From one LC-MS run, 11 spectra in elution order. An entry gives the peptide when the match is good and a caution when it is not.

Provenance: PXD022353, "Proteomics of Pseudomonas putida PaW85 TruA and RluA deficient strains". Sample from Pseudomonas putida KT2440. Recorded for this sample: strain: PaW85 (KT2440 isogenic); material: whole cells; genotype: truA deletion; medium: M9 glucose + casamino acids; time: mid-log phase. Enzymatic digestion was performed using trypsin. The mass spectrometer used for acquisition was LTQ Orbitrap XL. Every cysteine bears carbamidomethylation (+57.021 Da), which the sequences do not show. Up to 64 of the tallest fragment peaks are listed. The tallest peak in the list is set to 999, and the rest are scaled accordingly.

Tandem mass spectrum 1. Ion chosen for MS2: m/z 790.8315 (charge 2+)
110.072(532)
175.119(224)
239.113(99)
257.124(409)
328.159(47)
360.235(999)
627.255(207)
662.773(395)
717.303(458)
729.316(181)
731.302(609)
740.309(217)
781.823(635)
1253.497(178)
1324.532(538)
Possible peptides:
1) DRVNEDEHEEAHT | probable
Modified residues: none
Measured neutral mass: 1579.648 Da
Assignments:
110.072(532) imm H
175.119(224) n/a
239.113(99) y2-H2O
257.124(409) y2
328.159(47) y3
360.235(999) n/a
627.255(207) b10 2+
662.773(395) b11 2+
717.303(458) n/a
729.316(181) b6
731.302(609) b12 2+
740.309(217) n/a
781.823(635) p-H2O 2+
1253.497(178) b10
1324.532(538) b11

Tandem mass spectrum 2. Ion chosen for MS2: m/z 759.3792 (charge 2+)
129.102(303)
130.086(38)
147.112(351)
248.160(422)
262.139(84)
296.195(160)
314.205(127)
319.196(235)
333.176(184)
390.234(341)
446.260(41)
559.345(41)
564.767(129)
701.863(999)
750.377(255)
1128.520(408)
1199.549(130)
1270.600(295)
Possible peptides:
1) DLRDGATGNIDAATK | probable
Modified residues: none
Measured neutral mass: 1516.744 Da
Assignments:
129.102(303) y1-H2O
130.086(38) y1-NH3
147.112(351) y1
248.160(422) y2
262.139(84) n/a
296.195(160) n/a
314.205(127) n/a
319.196(235) y3
333.176(184) n/a
390.234(341) y4
446.260(41) n/a
559.345(41) n/a
564.767(129) b11 2+
701.863(999) y14 2+
750.377(255) p-H2O 2+
1128.520(408) b11
1199.549(130) b12
1270.600(295) b13

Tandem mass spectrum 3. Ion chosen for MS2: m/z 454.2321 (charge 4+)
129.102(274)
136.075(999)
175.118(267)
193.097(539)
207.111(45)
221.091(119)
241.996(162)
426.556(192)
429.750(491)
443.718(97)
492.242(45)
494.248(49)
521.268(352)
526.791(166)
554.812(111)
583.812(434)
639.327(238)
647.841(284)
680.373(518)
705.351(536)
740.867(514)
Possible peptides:
1) LGYADQNGHPYRPIGR | probable
Modified residues: none
Measured neutral mass: 1812.899 Da
Assignments:
129.102(274) n/a
136.075(999) imm Y
175.118(267) y1
193.097(539) int(GY-CO)
207.111(45) n/a
221.091(119) int(GY)
241.996(162) n/a
426.556(192) n/a
429.750(491) y7 2+
443.718(97) n/a
492.242(45) n/a
494.248(49) y13 3+
521.268(352) n/a
526.791(166) y9 2+
554.812(111) n/a
583.812(434) y10 2+
639.327(238) y11-NH3 2+
647.841(284) y11 2+
680.373(518) n/a
705.351(536) y12 2+
740.867(514) y13 2+

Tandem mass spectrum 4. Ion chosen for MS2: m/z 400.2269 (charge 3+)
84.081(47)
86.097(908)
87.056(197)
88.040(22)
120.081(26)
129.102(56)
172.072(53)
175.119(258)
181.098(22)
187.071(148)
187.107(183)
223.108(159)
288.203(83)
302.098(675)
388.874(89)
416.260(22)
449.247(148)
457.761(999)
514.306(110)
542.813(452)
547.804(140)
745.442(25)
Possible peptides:
1) NGLDRLNQIR | secure
Modified residues: none
Measured neutral mass: 1197.659 Da
Assignments:
84.081(47) n/a
86.097(908) imm L/I
87.056(197) a1
88.040(22) imm D
120.081(26) n/a
129.102(56) n/a
172.072(53) b2
175.119(258) y1
181.098(22) n/a
187.071(148) n/a
187.107(183) n/a
223.108(159) n/a
288.203(83) y2
302.098(675) n/a
388.874(89) n/a
416.260(22) y3
449.247(148) y7-NH3 2+
457.761(999) y7 2+
514.306(110) y8 2+
542.813(452) y9 2+
547.804(140) n/a
745.442(25) n/a

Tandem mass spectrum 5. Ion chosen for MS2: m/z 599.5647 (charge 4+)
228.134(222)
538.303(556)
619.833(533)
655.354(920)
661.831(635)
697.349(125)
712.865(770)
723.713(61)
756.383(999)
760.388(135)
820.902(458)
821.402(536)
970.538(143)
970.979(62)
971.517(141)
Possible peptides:
1) VQKVTAQESDAYYQVRPLGSR | probable
Modified residues: none
Measured neutral mass: 2394.230 Da
Assignments:
228.134(222) b2
538.303(556) y9 2+
619.833(533) y10 2+
655.354(920) y11 2+
661.831(635) n/a
697.349(125) n/a
712.865(770) y12 2+
723.713(61) n/a
756.383(999) y13 2+
760.388(135) n/a
820.902(458) y14 2+
821.402(536) y14 2+ iso1
970.538(143) n/a
970.979(62) y17 2+
971.517(141) b9

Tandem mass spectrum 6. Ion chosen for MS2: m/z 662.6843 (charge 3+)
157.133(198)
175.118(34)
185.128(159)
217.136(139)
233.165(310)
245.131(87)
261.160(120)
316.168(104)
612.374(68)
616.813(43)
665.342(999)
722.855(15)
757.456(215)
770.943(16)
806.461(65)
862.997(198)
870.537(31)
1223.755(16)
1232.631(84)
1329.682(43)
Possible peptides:
1) AIMLIDPPFEQADELKR | probable
Modified residues: none
Measured neutral mass: 1985.031 Da
Assignments:
157.133(198) a2
175.118(34) y1
185.128(159) b2
217.136(139) int(IM-CO)
233.165(310) n/a
245.131(87) int(IM)
261.160(120) n/a
316.168(104) b3
612.374(68) n/a
616.813(43) y10 2+
665.342(999) y11 2+
722.855(15) y12 2+
757.456(215) n/a
770.943(16) n/a
806.461(65) n/a
862.997(198) n/a
870.537(31) n/a
1223.755(16) n/a
1232.631(84) y10
1329.682(43) y11

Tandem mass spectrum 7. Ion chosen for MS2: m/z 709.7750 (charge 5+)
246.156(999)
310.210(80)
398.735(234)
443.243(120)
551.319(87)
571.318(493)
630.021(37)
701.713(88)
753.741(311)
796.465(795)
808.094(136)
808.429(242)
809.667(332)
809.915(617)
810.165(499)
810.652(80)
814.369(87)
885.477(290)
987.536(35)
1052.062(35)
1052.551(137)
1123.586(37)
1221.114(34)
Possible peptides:
1) LPVPKEVCEAYGVEGLEFGREYIIPKPLDAR | probable
Modified residues: only the fixed ones
Measured neutral mass: 3543.839 Da
Assignments:
246.156(999) y2
310.210(80) b3
398.735(234) y7 2+
443.243(120) n/a
551.319(87) int(PVPKE)
571.318(493) y5
630.021(37) n/a
701.713(88) y18 3+
753.741(311) y20 3+
796.465(795) y7
808.094(136) y21 3+
808.429(242) y21 3+ iso1
809.667(332) n/a
809.915(617) n/a
810.165(499) n/a
810.652(80) n/a
814.369(87) n/a
885.477(290) n/a
987.536(35) y17 2+
1052.062(35) y18 2+
1052.551(137) b9
1123.586(37) b10
1221.114(34) n/a

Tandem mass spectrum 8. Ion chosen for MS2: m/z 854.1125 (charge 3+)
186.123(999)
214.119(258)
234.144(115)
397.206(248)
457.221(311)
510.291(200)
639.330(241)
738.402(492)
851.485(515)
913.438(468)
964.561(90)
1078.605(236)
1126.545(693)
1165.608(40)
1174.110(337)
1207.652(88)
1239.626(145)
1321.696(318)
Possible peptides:
1) NVPARSDLSADINENLIVELYSK | secure
Modified residues: none
Measured neutral mass: 2559.316 Da
Assignments:
186.123(999) a2
214.119(258) b2
234.144(115) y2
397.206(248) y3
457.221(311) n/a
510.291(200) y4
639.330(241) y5
738.402(492) y6
851.485(515) y7
913.438(468) n/a
964.561(90) y8
1078.605(236) y9
1126.545(693) b11
1165.608(40) n/a
1174.110(337) y21 2+
1207.652(88) y10
1239.626(145) b12
1321.696(318) y11

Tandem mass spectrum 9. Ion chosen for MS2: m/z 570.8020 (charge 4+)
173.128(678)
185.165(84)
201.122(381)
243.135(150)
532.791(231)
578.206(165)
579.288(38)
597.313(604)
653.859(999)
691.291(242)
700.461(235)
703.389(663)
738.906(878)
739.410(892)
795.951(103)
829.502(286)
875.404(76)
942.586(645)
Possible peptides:
1) FGEEDILAVIEYLRNEGGKK | probable
Modified residues: none
Measured neutral mass: 2279.179 Da
Assignments:
173.128(678) n/a
185.165(84) n/a
201.122(381) n/a
243.135(150) int(IE)
532.791(231) y9 2+
578.206(165) b5
579.288(38) n/a
597.313(604) y10 2+
653.859(999) y11 2+
691.291(242) b6
700.461(235) n/a
703.389(663) y12 2+
738.906(878) y13 2+
739.410(892) y13 2+ iso1
795.951(103) n/a
829.502(286) n/a
875.404(76) b8
942.586(645) n/a

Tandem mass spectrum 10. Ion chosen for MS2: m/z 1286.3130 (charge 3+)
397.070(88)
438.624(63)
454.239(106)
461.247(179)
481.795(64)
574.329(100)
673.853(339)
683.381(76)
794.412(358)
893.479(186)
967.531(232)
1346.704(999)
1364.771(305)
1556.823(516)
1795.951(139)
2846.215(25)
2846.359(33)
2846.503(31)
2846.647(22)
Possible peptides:
1) RGDIQIQGVGNLLTQMAGCCQPLPGDAIVGYITQGR | probable
Modified residues: only the fixed ones
Measured neutral mass: 3855.917 Da
Assignments:
397.070(88) n/a
438.624(63) n/a
454.239(106) n/a
461.247(179) y4
481.795(64) n/a
574.329(100) y5
673.853(339) y13 2+
683.381(76) b6
794.412(358) y7
893.479(186) y8
967.531(232) b9
1346.704(999) y13
1364.771(305) b13
1556.823(516) y15
1795.951(139) b17
2846.215(25) n/a
2846.359(33) n/a
2846.503(31) n/a
2846.647(22) n/a

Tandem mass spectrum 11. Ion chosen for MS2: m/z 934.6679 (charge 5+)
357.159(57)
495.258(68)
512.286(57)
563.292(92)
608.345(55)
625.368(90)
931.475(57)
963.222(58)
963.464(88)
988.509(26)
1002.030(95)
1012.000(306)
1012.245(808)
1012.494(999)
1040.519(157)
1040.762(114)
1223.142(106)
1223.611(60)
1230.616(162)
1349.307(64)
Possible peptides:
1) LGVNQLPVCPDYHELDDFIEAQLAAHEEVLKHNDILATWR | uncertain
Measured neutral mass: 4668.303 Da
Assignments:
357.159(57) n/a
495.258(68) b5-NH3
512.286(57) b5
563.292(92) y9 2+
608.345(55) b6-NH3
625.368(90) b6
931.475(57) n/a
963.222(58) n/a
963.464(88) n/a
988.509(26) y8
1002.030(95) y17 2+
1012.000(306) n/a
1012.245(808) n/a
1012.494(999) n/a
1040.519(157) n/a
1040.762(114) n/a
1223.142(106) n/a
1223.611(60) n/a
1230.616(162) n/a
1349.307(64) n/a